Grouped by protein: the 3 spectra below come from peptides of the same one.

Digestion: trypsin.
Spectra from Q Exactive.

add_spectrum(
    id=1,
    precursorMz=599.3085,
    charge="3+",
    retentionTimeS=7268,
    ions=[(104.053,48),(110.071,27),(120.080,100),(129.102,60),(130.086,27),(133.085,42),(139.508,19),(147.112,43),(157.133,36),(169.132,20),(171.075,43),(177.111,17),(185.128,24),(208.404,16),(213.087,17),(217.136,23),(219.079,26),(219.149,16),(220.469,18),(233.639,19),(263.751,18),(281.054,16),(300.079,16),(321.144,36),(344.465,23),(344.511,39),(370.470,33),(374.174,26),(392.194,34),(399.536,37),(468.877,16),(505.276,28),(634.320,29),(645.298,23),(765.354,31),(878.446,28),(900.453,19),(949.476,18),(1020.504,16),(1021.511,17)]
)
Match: QTFNTAIAAIMELMNK, probability 99%
Labelled peaks: {"104.053": "M immonium", "120.080": "F immonium", "129.102": "y1-18", "130.086": "y1-17", "147.112": "y1", "157.133": "AI-28 internal", "185.128": "AI internal", "213.087": "b2-17", "374.174": "y6-18^2", "392.194": "y3", "505.276": "y4", "634.320": "y5", "645.298": "b6-18", "765.354": "y6", "878.446": "y7", "900.453": "b9-18", "949.476": "y8", "1020.504": "y9", "1021.511": "y9 iso1"}

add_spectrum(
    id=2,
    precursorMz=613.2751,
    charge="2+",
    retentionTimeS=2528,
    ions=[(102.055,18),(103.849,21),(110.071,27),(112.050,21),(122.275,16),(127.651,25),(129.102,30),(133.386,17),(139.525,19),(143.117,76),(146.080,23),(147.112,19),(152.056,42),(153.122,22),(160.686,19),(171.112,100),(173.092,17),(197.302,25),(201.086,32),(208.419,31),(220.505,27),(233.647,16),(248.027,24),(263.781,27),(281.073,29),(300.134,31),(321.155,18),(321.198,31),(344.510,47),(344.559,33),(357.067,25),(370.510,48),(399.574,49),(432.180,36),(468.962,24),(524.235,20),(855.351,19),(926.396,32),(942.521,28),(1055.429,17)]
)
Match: VAEAEMATM(+15.99)EK, probability 95%
Labelled peaks: {"102.055": "E immonium", "129.102": "y1-18", "143.117": "a2", "147.112": "y1", "171.112": "b2", "524.235": "y4", "855.351": "y7", "926.396": "y8", "1055.429": "y9"}

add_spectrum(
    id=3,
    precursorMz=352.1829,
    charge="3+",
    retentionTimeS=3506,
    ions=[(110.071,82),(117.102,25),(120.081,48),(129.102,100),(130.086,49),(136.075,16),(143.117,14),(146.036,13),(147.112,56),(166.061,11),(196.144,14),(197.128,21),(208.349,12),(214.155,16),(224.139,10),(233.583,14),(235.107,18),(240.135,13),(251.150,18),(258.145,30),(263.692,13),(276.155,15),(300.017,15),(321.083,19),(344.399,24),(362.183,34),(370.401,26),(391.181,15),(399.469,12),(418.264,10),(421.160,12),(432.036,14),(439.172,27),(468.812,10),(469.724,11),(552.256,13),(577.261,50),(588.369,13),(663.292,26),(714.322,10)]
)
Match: VQLHWDEK, probability 99%
Labelled peaks: {"110.071": "H immonium", "129.102": "y1-18", "130.086": "y1-17", "147.112": "y1", "258.145": "y2-18", "276.155": "y2", "391.181": "y3", "439.172": "HWD internal", "469.724": "y7-17^2", "552.256": "LHWD internal", "577.261": "y4", "714.322": "y5"}

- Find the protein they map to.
  Leucine--tRNA ligase (leuS, Q8XBN8, Escherichia coli).

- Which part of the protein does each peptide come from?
  VQLHWDEK (14-21), VAEAEMATMEK (290-300), QTFNTAIAAIMELMNK (720-735).

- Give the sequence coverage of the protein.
  Of the 860 residues in the protein, the peptides cover 35, or 4%.